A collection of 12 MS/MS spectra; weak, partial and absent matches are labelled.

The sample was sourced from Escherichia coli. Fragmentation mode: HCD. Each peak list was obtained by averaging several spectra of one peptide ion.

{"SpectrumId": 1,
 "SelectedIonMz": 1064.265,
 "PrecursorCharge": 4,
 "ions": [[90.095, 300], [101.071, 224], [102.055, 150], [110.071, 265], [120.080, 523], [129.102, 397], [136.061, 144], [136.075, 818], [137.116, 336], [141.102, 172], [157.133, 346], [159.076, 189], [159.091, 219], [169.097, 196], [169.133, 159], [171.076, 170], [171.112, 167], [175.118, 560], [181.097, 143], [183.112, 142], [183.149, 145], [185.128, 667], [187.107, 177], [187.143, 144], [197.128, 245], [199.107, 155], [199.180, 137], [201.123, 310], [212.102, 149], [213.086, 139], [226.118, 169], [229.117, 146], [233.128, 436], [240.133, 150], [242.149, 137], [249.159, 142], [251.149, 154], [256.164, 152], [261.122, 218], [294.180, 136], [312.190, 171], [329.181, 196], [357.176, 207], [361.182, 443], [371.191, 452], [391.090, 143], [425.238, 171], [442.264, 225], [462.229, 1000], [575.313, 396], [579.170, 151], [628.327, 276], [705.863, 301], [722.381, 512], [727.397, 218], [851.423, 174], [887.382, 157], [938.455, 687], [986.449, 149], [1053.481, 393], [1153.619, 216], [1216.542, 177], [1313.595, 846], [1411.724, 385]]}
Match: LAADVTGVPTLLVARTDADAADLITSDC[Carbamidomethyl]DPYDSEFITGER (prob. 0.90)
Modifications: carbamidomethylation on C28
Labelled peaks:
175.118	y1
361.182	y3
181.097	y3^2
462.229	y4
575.313	y5
722.381	y6
851.423	y7
938.455	y8
1053.481	y9
1216.542	y10
1313.595	y11
185.128	b2
256.164	b3
371.191	b4
628.327	b7
727.397	b8
157.133	a2
159.076	internal TG
169.133	internal VP-CO
171.112	internal VA
183.112	internal VT-H2O
197.128	internal VP
199.107	internal PT
201.123	internal VT
213.086	internal DP
229.117	internal DL
233.128	internal PY-CO
261.122	internal PY
294.180	internal PTL-H2O
312.190	internal PTL
357.176	internal AADV
391.090	internal DC[Carbamidomethyl]D
102.055	imm E
120.080	imm F
136.075	imm Y

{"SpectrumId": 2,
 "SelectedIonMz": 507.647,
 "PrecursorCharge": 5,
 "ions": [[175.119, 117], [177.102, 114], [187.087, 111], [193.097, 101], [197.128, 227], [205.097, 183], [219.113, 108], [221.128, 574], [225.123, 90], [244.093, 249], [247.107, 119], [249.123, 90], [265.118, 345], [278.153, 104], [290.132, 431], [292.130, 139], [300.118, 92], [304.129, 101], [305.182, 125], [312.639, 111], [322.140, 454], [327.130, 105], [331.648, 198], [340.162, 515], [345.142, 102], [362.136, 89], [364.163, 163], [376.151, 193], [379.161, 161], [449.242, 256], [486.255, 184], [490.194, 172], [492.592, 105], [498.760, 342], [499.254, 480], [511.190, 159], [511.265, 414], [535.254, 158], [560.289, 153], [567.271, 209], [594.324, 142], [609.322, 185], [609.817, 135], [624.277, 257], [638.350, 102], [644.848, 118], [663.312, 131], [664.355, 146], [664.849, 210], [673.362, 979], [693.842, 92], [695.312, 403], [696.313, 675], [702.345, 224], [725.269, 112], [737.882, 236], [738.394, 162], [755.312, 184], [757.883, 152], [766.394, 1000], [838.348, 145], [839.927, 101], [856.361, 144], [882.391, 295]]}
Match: LGSHNDMTFGEGTSSRAPLRDSAK (prob. 0.90)
Modifications: none
Labelled peaks:
305.182	y3
594.324	y11^2
644.848	y12^2
673.362	y13^2
449.242	y13^3
737.882	y14^2
766.394	y15^2
511.265	y15^3
839.927	y16^2
560.289	y16^3
624.277	b6
312.639	b6^2
755.312	b7
856.361	b8
664.355	y13-H2O^2
664.849	y13-NH3^2
757.883	y15-NH3^2
304.129	b6-NH3^2
838.348	b8-H2O
244.093	internal GEG
345.142	internal GEGT
738.394	y14^2 M+1

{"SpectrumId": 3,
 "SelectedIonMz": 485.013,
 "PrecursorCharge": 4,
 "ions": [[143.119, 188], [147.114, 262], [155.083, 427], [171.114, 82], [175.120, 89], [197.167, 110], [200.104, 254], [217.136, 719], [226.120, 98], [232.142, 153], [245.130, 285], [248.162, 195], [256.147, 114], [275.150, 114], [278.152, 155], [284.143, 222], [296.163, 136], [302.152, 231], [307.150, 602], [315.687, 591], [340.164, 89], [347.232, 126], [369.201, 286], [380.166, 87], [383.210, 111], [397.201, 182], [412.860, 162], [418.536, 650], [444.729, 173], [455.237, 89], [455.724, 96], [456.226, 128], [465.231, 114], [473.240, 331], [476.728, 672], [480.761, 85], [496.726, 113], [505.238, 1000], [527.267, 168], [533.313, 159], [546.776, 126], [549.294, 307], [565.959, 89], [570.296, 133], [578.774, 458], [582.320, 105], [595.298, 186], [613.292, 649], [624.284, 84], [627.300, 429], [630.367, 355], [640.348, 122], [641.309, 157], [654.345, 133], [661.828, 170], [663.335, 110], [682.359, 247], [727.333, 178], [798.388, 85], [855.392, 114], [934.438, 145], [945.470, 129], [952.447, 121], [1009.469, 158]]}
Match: KLGM[Oxidation]KPGEAIEHPWVTK (prob. 0.90)
Modifications: oxidation on M4
Labelled peaks:
147.114	y1
248.162	y2
347.232	y3
533.313	y4
630.367	y5
315.687	y5^2
682.359	y12^2
455.237	y12^3
565.959	y15^3
654.345	b12^2
480.761	prec-NH3^4

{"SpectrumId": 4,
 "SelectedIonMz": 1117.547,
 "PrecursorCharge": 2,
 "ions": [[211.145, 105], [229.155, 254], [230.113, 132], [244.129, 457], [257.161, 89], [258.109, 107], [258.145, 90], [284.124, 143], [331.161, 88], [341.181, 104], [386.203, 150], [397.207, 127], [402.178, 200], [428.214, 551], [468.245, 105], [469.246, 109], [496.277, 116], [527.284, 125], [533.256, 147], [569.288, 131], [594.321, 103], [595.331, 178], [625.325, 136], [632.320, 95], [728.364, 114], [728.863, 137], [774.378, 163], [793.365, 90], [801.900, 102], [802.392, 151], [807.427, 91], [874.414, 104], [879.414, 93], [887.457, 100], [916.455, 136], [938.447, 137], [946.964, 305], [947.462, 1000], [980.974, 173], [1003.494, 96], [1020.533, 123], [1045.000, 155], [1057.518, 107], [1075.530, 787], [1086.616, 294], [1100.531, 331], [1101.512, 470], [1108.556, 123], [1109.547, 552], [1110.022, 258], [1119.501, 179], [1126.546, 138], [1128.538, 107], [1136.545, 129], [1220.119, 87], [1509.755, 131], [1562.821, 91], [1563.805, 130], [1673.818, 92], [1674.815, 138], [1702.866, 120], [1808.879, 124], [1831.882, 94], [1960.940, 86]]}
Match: LLDPN[Deamidated]RFHDFAQFVEEQK (prob. 0.85)
Modifications: deamidation on N5
Labelled peaks:
533.256	y4
632.320	y5
946.964	y15^2
1109.547	b9
728.364	b12^2
801.900	b13^2
257.161	y2-H2O
258.145	y2-NH3
386.203	y3-H2O
938.447	y15-NH3^2
1108.556	prec-H2O^2
728.863	b12^2 M+1
802.392	b13^2 M+1

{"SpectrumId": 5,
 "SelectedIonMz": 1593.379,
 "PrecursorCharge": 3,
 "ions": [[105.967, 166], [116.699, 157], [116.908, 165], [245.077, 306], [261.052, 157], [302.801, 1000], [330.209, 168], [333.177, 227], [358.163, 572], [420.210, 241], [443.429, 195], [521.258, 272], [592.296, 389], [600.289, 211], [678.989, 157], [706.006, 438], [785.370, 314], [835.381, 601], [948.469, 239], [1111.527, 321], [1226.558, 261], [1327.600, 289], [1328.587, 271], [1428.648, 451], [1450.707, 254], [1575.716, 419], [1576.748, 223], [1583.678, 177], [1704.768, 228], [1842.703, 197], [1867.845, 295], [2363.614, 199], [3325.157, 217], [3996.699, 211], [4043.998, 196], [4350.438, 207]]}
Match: LDELEGQPIGHFNGTC[Carbamidomethyl]IDDQDITIDNYEFTTDYLENATSGEK (prob. 0.90)
Modifications: carbamidomethylation on C16
Labelled peaks:
333.177	y3
420.210	y4
521.258	y5
592.296	y6
835.381	y8
948.469	y9
1111.527	y10
1226.558	y11
1327.600	y12
1428.648	y13
1575.716	y14
1704.768	y15
1867.845	y16
358.163	b3
600.289	b5
785.370	b7
1450.707	b13
245.077	internal DE
1328.587	y12 M+1

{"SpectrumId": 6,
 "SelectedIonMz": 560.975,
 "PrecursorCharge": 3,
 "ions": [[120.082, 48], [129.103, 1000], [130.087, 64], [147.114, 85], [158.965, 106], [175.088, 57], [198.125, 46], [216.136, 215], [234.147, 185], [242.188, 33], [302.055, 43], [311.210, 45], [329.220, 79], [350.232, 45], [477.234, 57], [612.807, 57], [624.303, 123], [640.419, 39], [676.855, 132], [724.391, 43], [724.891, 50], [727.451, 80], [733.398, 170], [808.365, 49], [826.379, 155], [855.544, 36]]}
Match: KSLPSPAHC[Carbamidomethyl]VGVITSK (prob. 0.90)
Modifications: carbamidomethylation on C9
Labelled peaks:
147.114	y1
234.147	y2
676.855	y13^2
733.398	y14^2
216.136	b2
329.220	b3
724.391	b14^2
129.103	y1-H2O
130.087	y1-NH3
724.891	y14-NH3^2
198.125	b2-H2O
311.210	b3-H2O

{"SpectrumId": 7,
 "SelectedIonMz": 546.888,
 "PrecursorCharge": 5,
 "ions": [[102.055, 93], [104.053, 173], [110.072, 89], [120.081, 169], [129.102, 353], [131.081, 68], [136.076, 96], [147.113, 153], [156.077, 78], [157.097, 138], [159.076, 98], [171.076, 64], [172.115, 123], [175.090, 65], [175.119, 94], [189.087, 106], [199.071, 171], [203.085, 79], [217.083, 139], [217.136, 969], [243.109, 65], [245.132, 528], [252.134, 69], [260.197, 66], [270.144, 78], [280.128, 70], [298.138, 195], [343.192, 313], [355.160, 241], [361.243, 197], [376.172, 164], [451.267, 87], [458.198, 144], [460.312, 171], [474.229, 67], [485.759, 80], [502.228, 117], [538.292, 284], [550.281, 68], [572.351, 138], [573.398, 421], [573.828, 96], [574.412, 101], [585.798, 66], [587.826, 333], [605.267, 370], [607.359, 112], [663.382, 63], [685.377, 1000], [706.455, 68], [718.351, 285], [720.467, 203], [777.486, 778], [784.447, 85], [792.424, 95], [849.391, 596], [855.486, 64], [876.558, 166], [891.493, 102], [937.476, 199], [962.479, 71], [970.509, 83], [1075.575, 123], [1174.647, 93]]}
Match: LKDLHPELEVIGTN[Deamidated]AEDAVPHYLR (prob. 0.90)
Modifications: deamidation on N14
Labelled peaks:
175.119	y1
451.267	y3
685.377	y5
343.192	y5^2
784.447	y6
855.486	y7
970.509	y8
485.759	y8^2
550.281	y9^2
585.798	y10^2
607.359	b5
1075.575	b9
538.292	b9^2
1174.647	b10
587.826	b10^2
102.055	imm E
110.072	imm H
136.076	imm Y

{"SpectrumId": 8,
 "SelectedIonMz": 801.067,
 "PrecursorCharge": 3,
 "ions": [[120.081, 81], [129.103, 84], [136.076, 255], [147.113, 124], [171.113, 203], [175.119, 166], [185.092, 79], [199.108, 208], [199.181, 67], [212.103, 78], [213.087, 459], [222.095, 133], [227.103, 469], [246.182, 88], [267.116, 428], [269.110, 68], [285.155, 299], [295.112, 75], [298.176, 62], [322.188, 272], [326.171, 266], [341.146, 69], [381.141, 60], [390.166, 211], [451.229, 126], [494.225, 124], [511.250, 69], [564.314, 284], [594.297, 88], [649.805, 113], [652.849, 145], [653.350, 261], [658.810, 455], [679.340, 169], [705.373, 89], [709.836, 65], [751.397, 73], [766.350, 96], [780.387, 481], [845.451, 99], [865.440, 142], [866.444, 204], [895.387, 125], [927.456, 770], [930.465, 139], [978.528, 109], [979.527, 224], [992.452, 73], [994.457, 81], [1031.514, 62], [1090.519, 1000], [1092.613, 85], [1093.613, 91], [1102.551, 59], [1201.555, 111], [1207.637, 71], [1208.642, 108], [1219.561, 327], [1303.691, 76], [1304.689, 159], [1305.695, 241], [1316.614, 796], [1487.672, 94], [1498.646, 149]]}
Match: LINC[Carbamidomethyl]TFNEPPLADAPQTVSWK (prob. 0.90)
Modifications: carbamidomethylation on C4
Labelled peaks:
147.113	y1
845.451	y7
1031.514	y9
1102.551	y10
705.373	y13^2
992.452	b8
129.103	y1-H2O
199.181	a2
120.081	imm F

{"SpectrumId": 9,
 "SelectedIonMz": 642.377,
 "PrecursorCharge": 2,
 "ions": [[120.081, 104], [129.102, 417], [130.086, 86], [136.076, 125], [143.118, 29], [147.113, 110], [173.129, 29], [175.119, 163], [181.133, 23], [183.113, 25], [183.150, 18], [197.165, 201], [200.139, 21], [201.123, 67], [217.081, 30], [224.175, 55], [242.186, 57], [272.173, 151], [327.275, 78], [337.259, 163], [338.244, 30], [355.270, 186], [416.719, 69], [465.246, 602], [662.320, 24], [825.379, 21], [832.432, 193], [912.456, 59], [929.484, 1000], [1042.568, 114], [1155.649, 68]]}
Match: KLIPPSQTFPR (prob. 0.99)
Modifications: none
Labelled peaks:
175.119	y1
272.173	y2
832.432	y7
416.719	y7^2
929.484	y8
465.246	y8^2
1042.568	y9
1155.649	y10
242.186	b2
355.270	b3
912.456	y8-NH3
224.175	b2-H2O
337.259	b3-H2O
338.244	b3-NH3
327.275	a3
120.081	imm F

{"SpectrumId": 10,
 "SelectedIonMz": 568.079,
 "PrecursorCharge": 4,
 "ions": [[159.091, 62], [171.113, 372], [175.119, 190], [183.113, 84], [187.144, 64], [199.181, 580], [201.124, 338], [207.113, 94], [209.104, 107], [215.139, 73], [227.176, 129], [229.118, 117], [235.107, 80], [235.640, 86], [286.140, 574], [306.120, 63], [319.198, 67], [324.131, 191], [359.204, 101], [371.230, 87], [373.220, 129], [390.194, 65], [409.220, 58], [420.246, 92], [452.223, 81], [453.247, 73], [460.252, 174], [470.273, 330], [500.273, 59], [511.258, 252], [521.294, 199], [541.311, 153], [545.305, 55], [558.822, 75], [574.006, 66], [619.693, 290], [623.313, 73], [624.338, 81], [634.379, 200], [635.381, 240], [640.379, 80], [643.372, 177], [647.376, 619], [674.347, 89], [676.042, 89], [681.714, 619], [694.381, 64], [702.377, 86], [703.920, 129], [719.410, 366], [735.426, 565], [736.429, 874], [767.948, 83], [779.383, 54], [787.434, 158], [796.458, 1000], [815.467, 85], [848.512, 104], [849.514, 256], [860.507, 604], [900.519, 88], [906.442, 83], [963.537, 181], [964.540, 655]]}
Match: LLDAHKGQLPTRLWVAPPTR (prob. 0.99)
Modifications: none
Labelled peaks:
175.119	y1
373.220	y3
470.273	y4
235.640	y4^2
541.311	y5
640.379	y6
647.376	y11^2
703.920	y12^2
767.948	y13^2
796.458	y14^2
860.507	y15^2
574.006	y15^3
619.693	y16^3
643.372	y17^3
681.714	y18^3
719.410	y19^3
227.176	b2
815.467	b14^2
900.519	b16^2
453.247	y4-NH3
359.204	b7-H2O^2
199.181	a2
171.113	internal VA
201.124	internal LD-CO
209.104	internal AH
229.118	internal LD
324.131	internal DAH
452.223	internal DAHK
159.091	imm W

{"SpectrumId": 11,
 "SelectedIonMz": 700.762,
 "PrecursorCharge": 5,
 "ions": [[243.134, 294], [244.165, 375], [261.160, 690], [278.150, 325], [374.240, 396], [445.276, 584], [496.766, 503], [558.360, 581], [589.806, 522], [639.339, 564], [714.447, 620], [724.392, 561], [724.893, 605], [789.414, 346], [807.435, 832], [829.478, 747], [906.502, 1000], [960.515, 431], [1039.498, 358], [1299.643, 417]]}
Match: LFFPQPDAHFVPPTVTEEGIVWPEGPRPPSR (prob. 0.60)
Labelled peaks:
496.766	y9^2
589.806	y10^2
639.339	y11^2
724.392	y13^2
261.160	b2
1299.643	b11
724.893	y13^2 M+1

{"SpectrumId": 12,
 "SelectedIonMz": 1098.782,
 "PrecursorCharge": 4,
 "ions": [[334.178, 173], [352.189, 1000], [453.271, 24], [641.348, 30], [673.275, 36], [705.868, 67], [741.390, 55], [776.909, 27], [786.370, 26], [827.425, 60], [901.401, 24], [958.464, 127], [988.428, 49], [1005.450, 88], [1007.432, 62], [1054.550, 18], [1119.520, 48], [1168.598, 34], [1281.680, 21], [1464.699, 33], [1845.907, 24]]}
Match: LGEGSGAALAMPIIEAAC[Carbamidomethyl]AIYNNMGELAASNIVLPGN[Deamidated]TTSDLNS (prob. 0.10) or LGEGSGAALAMPIIEAAC[Carbamidomethyl]AIYNNMGELAASN[Deamidated]IVLPGNTTSDLNS (prob. 0.10) or LGEGSGAALAMPIIEAAC[Carbamidomethyl]AIYN[Deamidated]NMGELAASNIVLPGNTTSDLNS (prob. 0.10) or LGEGSGAALAMPIIEAAC[Carbamidomethyl]AIYNN[Deamidated]MGELAASNIVLPGNTTSDLNS (prob. 0.10)
Labelled peaks under the best match:
1119.520	y11
827.425	b10
958.464	b11
1168.598	b13
1281.680	b14
988.428	y10-H2O
1464.699	prec^3